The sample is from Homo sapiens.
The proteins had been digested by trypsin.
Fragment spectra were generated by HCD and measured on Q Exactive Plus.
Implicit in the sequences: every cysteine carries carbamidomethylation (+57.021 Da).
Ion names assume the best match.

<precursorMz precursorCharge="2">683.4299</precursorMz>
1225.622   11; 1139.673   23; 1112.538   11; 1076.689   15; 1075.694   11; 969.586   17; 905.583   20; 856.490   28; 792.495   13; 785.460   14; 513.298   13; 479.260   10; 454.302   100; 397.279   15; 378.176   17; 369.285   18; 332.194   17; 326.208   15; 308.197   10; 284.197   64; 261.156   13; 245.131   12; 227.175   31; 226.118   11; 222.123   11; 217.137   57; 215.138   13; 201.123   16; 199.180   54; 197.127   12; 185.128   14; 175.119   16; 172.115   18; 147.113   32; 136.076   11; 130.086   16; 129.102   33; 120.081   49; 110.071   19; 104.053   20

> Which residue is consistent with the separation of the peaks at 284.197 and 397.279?
Peak-to-peak difference 113.082; matches leucine or isoleucine (L/I), residue mass 113.084.

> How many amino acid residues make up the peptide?
The peptide is 13 residues long.

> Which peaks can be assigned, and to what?
* 147.113 = y1 +K
* 454.302 = y4 +PPL
* 785.460 = y7 +AM(+15.99)L
* 856.490 = y8 +A
* 969.586 = y9 +L
* 1139.673 = y11 +GL
* 227.175 = b2 +IL
* 284.197 = b3 +G
* 397.279 = b4 +L
* 129.102 = y1-H2O
* 130.086 = y1-NH3
* 792.495 = y8-CH4SO
* 905.583 = y9-CH4SO
* 199.180 = a2
* 369.285 = a4
* 185.128 = internal LA
* 308.197 = internal LPP
* 104.053 = immonium M

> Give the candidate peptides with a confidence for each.
ILGLLAAM(+15.99)LPPLK, 99%

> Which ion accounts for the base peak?
That peak, m/z 454.302, is y4: the last 4 residues (PPLK), charge 1+.

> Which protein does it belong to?
Zinc finger ZZ-type and EF-hand domain-containing protein 1 (ZZEF1, O43149), residues 2089 to 2101.

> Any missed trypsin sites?
No.